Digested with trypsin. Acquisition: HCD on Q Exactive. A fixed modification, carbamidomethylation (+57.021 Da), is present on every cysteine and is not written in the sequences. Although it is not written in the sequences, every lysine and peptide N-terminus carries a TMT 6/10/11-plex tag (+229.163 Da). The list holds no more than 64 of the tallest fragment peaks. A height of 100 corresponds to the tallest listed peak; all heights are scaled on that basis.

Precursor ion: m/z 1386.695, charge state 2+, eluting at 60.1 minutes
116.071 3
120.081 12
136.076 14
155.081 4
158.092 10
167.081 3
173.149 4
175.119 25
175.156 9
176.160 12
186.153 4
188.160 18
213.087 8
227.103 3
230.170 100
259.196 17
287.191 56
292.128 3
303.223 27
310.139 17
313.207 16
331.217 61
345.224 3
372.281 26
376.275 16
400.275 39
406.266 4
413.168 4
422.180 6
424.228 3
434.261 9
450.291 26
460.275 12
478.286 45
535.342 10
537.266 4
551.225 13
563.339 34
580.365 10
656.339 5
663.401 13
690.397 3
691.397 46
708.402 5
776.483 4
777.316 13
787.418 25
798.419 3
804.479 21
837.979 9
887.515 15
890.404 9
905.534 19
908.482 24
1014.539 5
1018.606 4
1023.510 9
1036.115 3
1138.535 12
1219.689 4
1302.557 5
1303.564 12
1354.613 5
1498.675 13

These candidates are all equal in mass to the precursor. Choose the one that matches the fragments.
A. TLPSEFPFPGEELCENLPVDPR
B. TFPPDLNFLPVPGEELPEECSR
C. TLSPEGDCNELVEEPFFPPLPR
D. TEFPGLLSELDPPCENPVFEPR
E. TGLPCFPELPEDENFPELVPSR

B
Totals of matched b and y ions: 2 for A, 11 for B, 2 for C, 2 for D and 2 for E.

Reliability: firm
Assignments: 120.081 is immonium F, 158.092 is y1-NH3, 175.119 is y1, 230.170 is whole tag, 303.223 is a1, 310.139 is internal PPD, 331.217 is b1, 413.168 is internal PGEE, 422.180 is y3, 450.291 is a2, 460.275 is b2-H2O, 478.286 is b2, 537.266 is internal PPDLN, 551.225 is y4, 777.316 is y6, 787.418 is b5, 890.404 is y7, 1014.539 is b7, 1302.557 is y11, 1498.675 is y13